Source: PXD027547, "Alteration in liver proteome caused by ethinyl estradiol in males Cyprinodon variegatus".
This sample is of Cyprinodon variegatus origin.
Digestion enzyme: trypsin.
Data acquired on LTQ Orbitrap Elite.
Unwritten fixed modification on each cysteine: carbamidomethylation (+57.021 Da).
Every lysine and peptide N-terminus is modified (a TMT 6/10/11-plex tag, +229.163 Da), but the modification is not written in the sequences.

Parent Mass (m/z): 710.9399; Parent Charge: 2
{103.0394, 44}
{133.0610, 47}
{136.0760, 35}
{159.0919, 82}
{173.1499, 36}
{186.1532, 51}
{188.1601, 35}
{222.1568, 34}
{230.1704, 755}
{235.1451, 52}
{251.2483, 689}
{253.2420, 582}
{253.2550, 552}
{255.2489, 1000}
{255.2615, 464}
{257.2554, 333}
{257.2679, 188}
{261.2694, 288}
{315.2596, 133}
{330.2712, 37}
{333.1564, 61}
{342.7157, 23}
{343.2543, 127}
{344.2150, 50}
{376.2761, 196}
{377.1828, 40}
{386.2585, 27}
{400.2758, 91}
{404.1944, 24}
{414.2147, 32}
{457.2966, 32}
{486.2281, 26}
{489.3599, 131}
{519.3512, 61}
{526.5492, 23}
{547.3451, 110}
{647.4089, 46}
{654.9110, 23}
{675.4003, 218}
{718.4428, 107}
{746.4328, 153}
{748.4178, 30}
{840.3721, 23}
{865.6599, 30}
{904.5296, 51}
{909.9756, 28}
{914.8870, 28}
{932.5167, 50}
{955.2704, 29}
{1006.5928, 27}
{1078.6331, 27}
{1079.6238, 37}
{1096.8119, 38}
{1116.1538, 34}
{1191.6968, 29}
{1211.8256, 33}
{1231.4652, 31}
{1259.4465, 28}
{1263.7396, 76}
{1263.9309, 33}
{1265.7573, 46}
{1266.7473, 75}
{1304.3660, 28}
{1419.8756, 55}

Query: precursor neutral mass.
Neutral mass = 2 × (m/z − 1.00728) = 1419.865 Da.

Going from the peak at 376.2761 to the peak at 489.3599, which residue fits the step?
The peaks are 113.0838 apart, matching leucine or isoleucine (L/I) with residue mass 113.0841.

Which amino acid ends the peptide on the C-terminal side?
K, that is, lysine.

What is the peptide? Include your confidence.
LGFQAWLK
Confidence: 99%

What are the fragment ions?
376.28 is y1, 489.36 is y2, 1078.63 is y7, 343.25 is b1, 400.28 is b2, 547.35 is b3, 675.40 is b4, 746.43 is b5, 932.52 is b6, 315.26 is a1, 519.35 is a3, 647.41 is a4, 718.44 is a5, 904.53 is a6, 159.09 is Imm-W, 230.17 is intact tag

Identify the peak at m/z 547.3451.
For m/z 547.3451, the assignment is b3: the first 3 residues (LGF), charge 1+.

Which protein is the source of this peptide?
Transgelin (A0A3Q2E978), residues 57 to 64.

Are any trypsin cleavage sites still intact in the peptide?
Missed sites: 0.

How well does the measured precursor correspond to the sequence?
m/z (calc) = 710.9395; error = +0.6 ppm.